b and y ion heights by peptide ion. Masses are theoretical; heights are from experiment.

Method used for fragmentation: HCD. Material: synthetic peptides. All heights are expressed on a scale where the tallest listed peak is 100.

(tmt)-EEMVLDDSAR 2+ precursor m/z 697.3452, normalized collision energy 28
175.119 23% y1
246.156 2% y2
333.188 100% y3
359.213 16% b1
448.215 77% y4
488.255 17% b2
518.242 3% y9++
563.242 3% y5
619.296 13% b3
676.326 12% y6
718.364 27% b4
775.394 5% y7
831.448 12% b5
906.435 13% y8
946.475 50% b6
1035.478 10% y9
1061.502 52% b7
1148.534 5% b8
1219.571 8% b9

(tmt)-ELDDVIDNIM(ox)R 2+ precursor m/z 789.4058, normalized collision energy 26
175.119 33% y1
359.213 33% b1
549.281 67% y4
587.324 67% b3
702.351 83% b4
801.419 33% b5
876.461 33% y7
914.503 17% b6
991.488 17% y8
1029.530 100% b7
1143.573 17% b8

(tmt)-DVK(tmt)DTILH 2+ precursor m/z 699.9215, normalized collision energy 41
156.077 100% y1
269.161 18% y2
345.197 18% b1
444.266 6% b2
458.779 77% b4++
483.293 3% y4
509.303 62% b5++
565.845 31% b6++
622.387 9% b7++
801.523 3% b3
916.550 23% b4
1017.598 15% b5
1130.682 7% b6

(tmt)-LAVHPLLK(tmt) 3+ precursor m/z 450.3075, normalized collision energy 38
325.713 16% b4++
343.254 17% b1
350.252 6% y4++
374.239 3% b5++
376.276 44% y1
414.291 77% b2
430.781 1% b6++
489.360 87% y2
513.360 100% b3
602.444 37% y3
650.419 21% b4
699.497 26% y4

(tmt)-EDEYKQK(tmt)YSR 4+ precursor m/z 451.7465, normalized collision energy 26
175.119 5% y1
262.151 2% y2
346.880 10% y6+++
359.213 4% b1
391.740 24% y4++
401.235 33% y7+++
425.214 6% y3
444.249 12% y8+++
455.769 100% y5++
460.591 4% b7+++
474.240 31% b2
482.591 2% y9+++
511.753 3% b6++
514.945 1% b8+++
519.817 36% y6++
601.348 7% y7++
603.282 36% b3
766.346 12% b4
894.441 2% b5

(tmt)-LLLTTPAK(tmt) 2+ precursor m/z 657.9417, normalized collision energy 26
343.254 58% b1
376.276 28% y1
456.338 58% b2
544.366 100% y3
569.422 64% b3
645.413 47% y4
670.470 40% b4
746.461 78% y5
771.518 60% b5
859.545 59% y6
939.608 7% b7
972.629 59% y7

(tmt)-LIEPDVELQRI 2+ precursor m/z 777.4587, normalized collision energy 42
132.102 2% y1
288.203 8% y2
343.254 100% b1
416.262 25% y3
456.338 50% b2
529.346 28% y4
585.381 69% b3
658.388 4% y5
711.911 2% b10++
757.457 62% y6
797.461 75% b5
872.484 5% y7
896.529 17% b6
969.536 41% y8
1025.572 24% b7
1098.579 23% y9
1138.656 5% b8
1211.663 19% y10

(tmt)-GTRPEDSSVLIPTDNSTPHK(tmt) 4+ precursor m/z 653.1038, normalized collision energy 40
257.171 37% y2++
305.697 36% y3++
356.221 2% y4++
376.276 45% y1
385.722 2% b5++
443.235 14% b6++
456.759 1% y6++
486.751 2% b7++
513.335 26% y2
530.267 11% b8++
544.340 1% b3
564.796 3% y8++
579.801 47% b9++
610.387 62% y3
613.322 5% y9++
636.343 100% b10++
692.885 43% b11++
711.435 3% y4
770.436 1% b5
798.467 2% y5
849.449 5% b14++
885.463 3% b6
906.470 1% b15++
912.510 1% y6
1027.537 1% y7
1059.527 1% b8
1158.595 5% b9
1225.637 2% y9
1271.679 11% b10
1384.763 6% b11

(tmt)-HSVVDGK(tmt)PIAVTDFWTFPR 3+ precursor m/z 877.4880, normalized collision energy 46
175.119 71% y1
272.172 63% y2
367.229 89% b1
419.240 27% y3
454.261 87% b2
520.288 12% y4
553.330 59% b3
591.356 30% b7++
652.398 25% b4
706.367 13% y5
731.943 13% b10++
767.425 54% b5
824.446 12% b6
853.436 100% y6
889.514 7% b13++
968.462 7% y7
1449.753 6% y12

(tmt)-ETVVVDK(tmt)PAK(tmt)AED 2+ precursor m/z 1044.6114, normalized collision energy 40
359.213 60% b1
460.260 100% b2
559.329 95% b3
608.869 34% y7++
615.379 8% b7++
658.397 68% b4
691.382 17% y4
699.424 8% b9++
757.466 27% b5
762.419 11% y5
859.472 67% y6
872.493 69% b6
878.053 16% b10++
1216.730 36% y7
1229.751 15% b7
1331.757 15% y8
1430.826 10% y9

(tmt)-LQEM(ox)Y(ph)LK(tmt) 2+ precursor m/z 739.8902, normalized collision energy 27
343.254 100% b1
376.276 72% y1
471.313 64% b2
489.360 14% y2
600.355 48% b3
732.389 84% y3
747.391 6% b4
879.425 19% y4
1103.505 14% b6
1136.526 9% y6

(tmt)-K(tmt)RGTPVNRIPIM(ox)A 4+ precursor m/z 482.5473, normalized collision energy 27
237.090 13% y2
301.204 2% b4+++
366.578 4% b6+++
447.227 3% y4
456.626 18% b8+++
494.321 14% b9+++
526.672 5% b10+++
549.363 3% b6++
564.366 100% b11+++
613.378 20% b12+++
830.455 1% y7